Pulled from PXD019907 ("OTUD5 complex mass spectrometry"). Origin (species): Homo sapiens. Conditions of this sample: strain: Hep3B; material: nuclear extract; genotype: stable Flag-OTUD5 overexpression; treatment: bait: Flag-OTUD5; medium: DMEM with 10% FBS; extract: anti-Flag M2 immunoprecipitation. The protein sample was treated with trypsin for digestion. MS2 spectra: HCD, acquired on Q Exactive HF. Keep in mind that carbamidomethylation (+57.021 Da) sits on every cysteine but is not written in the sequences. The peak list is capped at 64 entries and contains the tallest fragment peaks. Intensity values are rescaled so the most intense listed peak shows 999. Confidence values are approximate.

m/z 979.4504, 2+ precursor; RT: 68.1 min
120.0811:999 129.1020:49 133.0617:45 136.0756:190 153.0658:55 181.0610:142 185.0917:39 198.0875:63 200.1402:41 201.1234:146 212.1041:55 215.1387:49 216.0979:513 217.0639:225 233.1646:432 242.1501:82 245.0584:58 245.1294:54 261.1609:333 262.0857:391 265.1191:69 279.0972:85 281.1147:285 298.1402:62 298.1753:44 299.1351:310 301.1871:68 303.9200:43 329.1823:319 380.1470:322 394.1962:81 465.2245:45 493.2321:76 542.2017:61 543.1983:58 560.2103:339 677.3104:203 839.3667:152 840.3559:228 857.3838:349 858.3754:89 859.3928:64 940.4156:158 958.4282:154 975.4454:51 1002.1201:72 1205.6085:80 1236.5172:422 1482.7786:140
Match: M(ox)NPNSPSITYDISQLFD - 90%
Modifications: oxidation on M1 | Elemental formula: C85H128N20O31S | Error: +4.5 ppm | Explained intensity: 84% | Backbone bonds with an ion: 7 of 16 | Protein match: Enhancer of rudimentary homolog (ERH, P84090) | Residues: 43-59 | Species: Homo sapiens | Termini: one end was not made by the enzyme | Order taken from the database: M1-N2, P3-S5, P6-I8, Y10-D11, I12-Q14, F16-D17
Peak identities: Imm-F (120.0811), Imm-Y (136.0756), int(SP) (185.0917), b(2)-CH4SO (198.0875), int(SI) (201.1234), int(NP) (212.1041), int(IT) (215.1387), int(SQ) (216.0979), int(LF-CO) (233.1646), int(QL) (242.1501), b(2)-NH3 (245.0584), int(LF) (261.1609), b(2) (262.0857), int(TY) (265.1191), int(YD) (279.0972), y(2) (281.1147), int(PSI) (298.1753), int(PNS) (299.1351), int(ISQ) (329.1823), int(TYD) (380.1470), y(3) (394.1962), int(ITYD) (493.2321), b(5)-H2O (542.2017), b(5) (560.2103), int(PSITYD) (677.3104), b(8)-H2O (839.3667), b(8)-NH3 (840.3559), b(8) (857.3838), b(9)-H2O (940.4156), b(9) (958.4282), b(11) (1236.5172)